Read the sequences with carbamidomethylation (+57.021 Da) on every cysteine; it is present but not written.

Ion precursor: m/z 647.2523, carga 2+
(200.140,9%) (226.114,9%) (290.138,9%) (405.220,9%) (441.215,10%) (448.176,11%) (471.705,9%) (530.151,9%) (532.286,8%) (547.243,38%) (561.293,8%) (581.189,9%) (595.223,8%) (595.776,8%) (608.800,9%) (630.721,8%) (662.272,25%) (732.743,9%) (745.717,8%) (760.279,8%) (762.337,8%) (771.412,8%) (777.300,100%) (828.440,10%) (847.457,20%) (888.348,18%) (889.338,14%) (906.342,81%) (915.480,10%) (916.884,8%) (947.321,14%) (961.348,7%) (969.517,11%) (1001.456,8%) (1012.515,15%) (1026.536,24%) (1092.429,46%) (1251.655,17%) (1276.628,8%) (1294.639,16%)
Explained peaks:
y4	547.243
y5 +D	662.272
y6 +D	777.300
y7 +E	906.342
y8 +W	1092.429
y6-17	760.279
y9-17^2	595.223
Matches: {"SNWEDDEQDR": 0.99}
Theoretical neutral mass: 1292.4905 Da
Mass error: -0.4 ppm
Matched intensity: 46%
Observed mass: 1292.490 Da
Order not shown by the fragments: S1-N2, E7-R10

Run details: The material is from Mus musculus. The sample: material: sperm from caudal epididymis; time: 8 weeks old; multiplexed genotypes: Tmem232 knockout and wild type. Digestion protease: trypsin. The mass spectrometer was timsTOF Pro. The peak lists were processed by MaxQuant, which moves fragments of known charge to their 1+ m/z.